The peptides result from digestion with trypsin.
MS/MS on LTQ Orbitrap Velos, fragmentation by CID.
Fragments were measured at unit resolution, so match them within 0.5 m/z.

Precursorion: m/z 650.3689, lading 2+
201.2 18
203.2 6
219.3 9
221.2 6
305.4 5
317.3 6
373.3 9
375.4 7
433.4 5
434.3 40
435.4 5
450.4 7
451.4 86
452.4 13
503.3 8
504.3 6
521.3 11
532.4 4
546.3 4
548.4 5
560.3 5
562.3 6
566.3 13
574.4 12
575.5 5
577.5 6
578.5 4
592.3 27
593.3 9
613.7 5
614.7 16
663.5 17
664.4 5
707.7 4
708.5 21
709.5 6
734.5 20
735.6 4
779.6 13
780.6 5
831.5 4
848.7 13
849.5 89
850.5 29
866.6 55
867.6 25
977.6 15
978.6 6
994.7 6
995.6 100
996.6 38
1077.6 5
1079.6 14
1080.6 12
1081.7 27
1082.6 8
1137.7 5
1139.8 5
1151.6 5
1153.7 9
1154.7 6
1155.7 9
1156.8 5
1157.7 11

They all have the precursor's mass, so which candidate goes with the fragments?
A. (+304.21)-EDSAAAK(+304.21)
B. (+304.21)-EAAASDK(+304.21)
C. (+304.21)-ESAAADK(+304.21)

Which one? C, (+304.21)-ESAAADK(+304.21). b and y ions matched in the spectrum: 8 for A, 7 for B and 12 for C.

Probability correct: 98%
Fragment assignments: 433.4 [y1-H2O]; 434.3 [b1]; 435.4 [b1 isotope]; 451.4 [y1]; 452.4 [y1 isotope]; 503.3 [b2-H2O]; 521.3 [b2]; 548.4 [y2-H2O]; 574.4 [b3-H2O]; 575.5 [b3-H2O isotope]; 592.3 [b3]; 593.3 [b3 isotope]; 663.5 [b4]; 664.4 [b4 isotope]; 708.5 [y4]; 709.5 [y4 isotope]; 734.5 [b5]; 735.6 [b5 isotope]; 779.6 [y5]; 780.6 [y5 isotope]; 831.5 [b6-H2O]; 849.5 [b6]; 850.5 [b6 isotope]; 866.6 [y6]; 867.6 [y6 isotope]